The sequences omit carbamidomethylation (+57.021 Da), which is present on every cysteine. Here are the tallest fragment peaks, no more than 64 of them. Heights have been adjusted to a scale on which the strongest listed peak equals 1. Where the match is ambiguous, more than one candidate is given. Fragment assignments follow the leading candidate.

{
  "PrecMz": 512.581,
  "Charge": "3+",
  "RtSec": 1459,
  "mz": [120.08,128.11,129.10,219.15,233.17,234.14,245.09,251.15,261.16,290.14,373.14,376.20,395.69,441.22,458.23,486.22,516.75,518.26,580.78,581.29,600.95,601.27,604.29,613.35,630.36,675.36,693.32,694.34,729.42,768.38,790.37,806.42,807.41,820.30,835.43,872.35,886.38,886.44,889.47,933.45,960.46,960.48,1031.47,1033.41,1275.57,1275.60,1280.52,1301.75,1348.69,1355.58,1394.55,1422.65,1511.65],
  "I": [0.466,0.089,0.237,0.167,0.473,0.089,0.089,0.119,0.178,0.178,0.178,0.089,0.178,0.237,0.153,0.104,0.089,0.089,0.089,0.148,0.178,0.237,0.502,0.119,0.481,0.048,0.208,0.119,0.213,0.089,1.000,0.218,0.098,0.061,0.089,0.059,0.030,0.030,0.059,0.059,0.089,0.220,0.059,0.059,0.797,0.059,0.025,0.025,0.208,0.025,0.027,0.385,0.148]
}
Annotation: {"y3 +EHR": 441.22, "y4 +Y": 604.29, "y5 +W": 790.37, "y5^2+": 395.69, "y7 +GI": 960.46, "y9^2+ +EA": 580.78, "y10 +D": 1275.57, "y11 +F": 1422.65, "b2 +LF": 261.16, "a2": 233.17, "int. DEAG": 373.14, "imm(F)": 120.08}
Sequence: LFDEAGIWYEHR (99%)
Formula: C72H98N18O20; Calculated monoisotopic mass: 1534.7205 Da; Explained intensity: 48%; Observed mass: 1534.721 Da

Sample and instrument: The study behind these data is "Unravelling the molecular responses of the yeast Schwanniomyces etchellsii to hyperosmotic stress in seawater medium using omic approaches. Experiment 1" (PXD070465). Digestion was done with trypsin. Note that the instrument was TripleTOF 6600+.